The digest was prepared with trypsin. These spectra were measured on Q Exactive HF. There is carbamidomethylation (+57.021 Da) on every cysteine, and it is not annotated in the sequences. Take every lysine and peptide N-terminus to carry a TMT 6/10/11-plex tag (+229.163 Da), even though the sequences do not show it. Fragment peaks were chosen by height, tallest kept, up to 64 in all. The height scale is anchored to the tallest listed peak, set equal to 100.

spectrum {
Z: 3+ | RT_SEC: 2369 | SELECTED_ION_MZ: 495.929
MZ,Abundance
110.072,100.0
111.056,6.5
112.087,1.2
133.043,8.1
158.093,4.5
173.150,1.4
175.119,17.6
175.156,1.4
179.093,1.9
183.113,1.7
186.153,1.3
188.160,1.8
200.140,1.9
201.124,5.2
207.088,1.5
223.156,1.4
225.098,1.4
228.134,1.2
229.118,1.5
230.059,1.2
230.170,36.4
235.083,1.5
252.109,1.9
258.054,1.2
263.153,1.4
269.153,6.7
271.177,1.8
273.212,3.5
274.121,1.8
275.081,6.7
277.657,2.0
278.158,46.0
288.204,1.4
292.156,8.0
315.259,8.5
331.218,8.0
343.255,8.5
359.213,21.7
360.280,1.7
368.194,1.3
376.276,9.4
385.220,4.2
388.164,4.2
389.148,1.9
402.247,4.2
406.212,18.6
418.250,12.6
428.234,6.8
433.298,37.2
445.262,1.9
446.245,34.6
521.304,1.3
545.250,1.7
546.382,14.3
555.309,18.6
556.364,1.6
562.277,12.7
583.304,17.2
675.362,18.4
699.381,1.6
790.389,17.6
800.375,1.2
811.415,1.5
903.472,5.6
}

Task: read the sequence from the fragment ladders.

The uncharged mass of the precursor at m/z 495.929 (3+) is 1484.765 Da.

Take water plus a proton (19.018) as the start and read the y series from the C-terminus:
y1 175.119: +156.101 = R
y2 288.204: +113.085 = L/I
y3 402.247: +114.043 = N
y4 562.277: +160.030 = C(+57.02)
y5 675.362: +113.085 = L/I
y6 790.389: +115.027 = D
y7 903.472: +113.083 = L/I
The last y ion falls 582.30 short of MH+, which corresponds to an unassigned stretch

The b series goes from the N-terminus, and its starting value is a proton (1.007):
b1 359.213: +358.206 = E with the terminal +229.16
b2 446.245: +87.032 = S
b3 583.304: +137.059 = H
b5 811.415: +228.111 = a gap that may be D + L/I, or E + V, or M + P (this step gives no order)

Calculated mass 1484.761 Da; matched peptide ESHLDICNLR. Note that the steps do not separate L from I.

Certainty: 0.99
Annotated peaks: 110.072 imm H, 112.087 imm R-NH3, 133.043 imm C(cam), 158.093 y1-NH3, 175.119 y1, 200.140 int NL-CO, 201.124 int LD-CO, 207.088 int SH-H2O, 225.098 int SH, 228.134 int NL, 229.118 int LD, 230.170 whole tag, 271.177 y2-NH3, 274.121 int IC, 275.081 int CN, 288.204 y2, 292.156 b3 2+, 331.218 a1, 359.213 b1, 385.220 y3-NH3, 388.164 int ICN, 389.148 int DIC, 402.247 y3, 406.212 b5 2+, 418.250 a2, 428.234 b2-H2O, 446.245 b2, 545.250 y4-NH3, 555.309 a3, 562.277 y4, 583.304 b3, 675.362 y5, 790.389 y6, 811.415 b5, 903.472 y7